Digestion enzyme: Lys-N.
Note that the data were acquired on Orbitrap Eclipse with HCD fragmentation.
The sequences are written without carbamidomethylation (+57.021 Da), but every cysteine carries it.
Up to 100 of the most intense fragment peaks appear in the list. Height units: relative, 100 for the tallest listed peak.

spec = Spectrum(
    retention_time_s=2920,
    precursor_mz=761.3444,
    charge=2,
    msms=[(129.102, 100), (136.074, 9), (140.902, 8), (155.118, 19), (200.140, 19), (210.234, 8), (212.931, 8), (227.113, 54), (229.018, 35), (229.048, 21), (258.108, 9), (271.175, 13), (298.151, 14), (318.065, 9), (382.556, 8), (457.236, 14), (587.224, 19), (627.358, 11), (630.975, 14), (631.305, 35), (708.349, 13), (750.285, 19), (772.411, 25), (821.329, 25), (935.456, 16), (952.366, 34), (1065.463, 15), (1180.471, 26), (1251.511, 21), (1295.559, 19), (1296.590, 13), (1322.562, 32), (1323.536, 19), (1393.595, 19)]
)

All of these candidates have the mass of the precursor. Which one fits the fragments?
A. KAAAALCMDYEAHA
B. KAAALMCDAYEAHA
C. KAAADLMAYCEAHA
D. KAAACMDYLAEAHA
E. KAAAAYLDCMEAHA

C (KAAADLMAYCEAHA).

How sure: 99%
Interpreted peaks:
m/z 227.113: y2
m/z 952.366: y8
m/z 1322.562: y12
m/z 1180.471: y10
m/z 821.329: y7
m/z 772.411: b8
m/z 1251.511: y11
m/z 200.140: b2
m/z 1393.595: y13
m/z 750.285: y6
m/z 1295.559: b12
m/z 587.224: y5
m/z 935.456: b9
m/z 1065.463: y9
m/z 457.236: b5
m/z 298.151: y3
m/z 271.175: b3
m/z 136.074: imm(Y)
m/z 258.108: internal AAD